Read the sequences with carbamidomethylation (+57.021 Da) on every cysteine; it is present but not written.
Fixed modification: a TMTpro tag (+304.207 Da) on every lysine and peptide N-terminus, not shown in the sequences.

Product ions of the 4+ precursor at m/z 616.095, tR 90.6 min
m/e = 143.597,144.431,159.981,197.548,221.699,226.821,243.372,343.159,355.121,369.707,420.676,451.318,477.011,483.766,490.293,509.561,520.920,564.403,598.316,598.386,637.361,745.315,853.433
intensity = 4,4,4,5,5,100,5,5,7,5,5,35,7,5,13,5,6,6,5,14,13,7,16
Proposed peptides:
1) GQFTDLQDQVISNLFK (prob. 90%)
Formula: C99[13C]14H179N23[15N]4O33 | Theoretical neutral mass: 2460.3510 Da | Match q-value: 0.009 | Precursor neutral mass: 2460.351 Da | Order not fixed by the main ion series: G1-Q2, T4-D5, L6-L14
Fragment annotation:
ion	m/z
y1+	451.32
y2+	598.39
b2+	490.29
b3+	637.36
b5+	853.43
int. DQV	343.16

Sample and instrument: The digestion used trypsin. What were the spectra measured on? Orbitrap Fusion Lumos.